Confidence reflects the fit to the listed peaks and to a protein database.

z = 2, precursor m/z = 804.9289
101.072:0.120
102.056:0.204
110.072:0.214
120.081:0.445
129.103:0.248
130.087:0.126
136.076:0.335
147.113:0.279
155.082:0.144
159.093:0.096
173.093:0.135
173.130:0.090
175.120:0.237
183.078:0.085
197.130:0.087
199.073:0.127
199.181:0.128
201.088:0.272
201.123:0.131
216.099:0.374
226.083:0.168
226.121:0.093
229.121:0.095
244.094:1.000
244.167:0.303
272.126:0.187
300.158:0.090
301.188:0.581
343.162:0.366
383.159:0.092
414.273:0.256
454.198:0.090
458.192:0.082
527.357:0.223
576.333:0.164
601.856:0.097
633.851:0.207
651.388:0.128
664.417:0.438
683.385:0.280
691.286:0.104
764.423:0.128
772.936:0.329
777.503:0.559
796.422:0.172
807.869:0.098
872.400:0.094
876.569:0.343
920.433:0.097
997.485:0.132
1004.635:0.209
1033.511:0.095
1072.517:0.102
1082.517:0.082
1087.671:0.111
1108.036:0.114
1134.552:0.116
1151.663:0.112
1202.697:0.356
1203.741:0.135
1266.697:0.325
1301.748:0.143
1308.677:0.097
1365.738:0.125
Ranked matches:
1) NEVDM[+15.9949]QVLHLLGPK - secure, 99%
Modifications: oxidation on M5; Elemental formula: C70H117N19O22S; Calculated mass: 1607.8341 Da; Precursor mass error: +5.7 ppm; Protein's organism: Homo sapiens; Precursor neutral mass: 1607.843 Da; Residues whose order the peaks leave open: N1-E2
Explained peaks:
101.072: Q immonium
102.056: E immonium
110.072: H immonium
129.103: y1-H2O
130.087: y1-NH3
147.113: y1
155.082: internal GP
201.123: internal EV-CO
216.099: a2
226.083: b2-H2O
229.121: internal EV
244.094: b2
244.167: y2
301.188: y3
343.162: b3
414.273: y4
458.192: b4
527.357: y5
576.333: y10++
601.856: y11-CH4SO++
633.851: y11++
651.388: y12-CH4SO++
664.417: y6
683.385: y12++
777.503: y7
796.422: prec-NH3++
876.569: y8
1004.635: y9
1087.671: y10-CH4SO
1151.663: y10
1202.697: y11-CH4SO
1266.697: y11
1308.677: b11

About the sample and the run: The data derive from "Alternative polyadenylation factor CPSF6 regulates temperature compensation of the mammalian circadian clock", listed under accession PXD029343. Organism(s): Homo sapiens. The sample: strain: U-2 OS; material: cells. The peptides come from proteins digested with trypsin. Data were collected with HCD fragmentation on Q Exactive HF.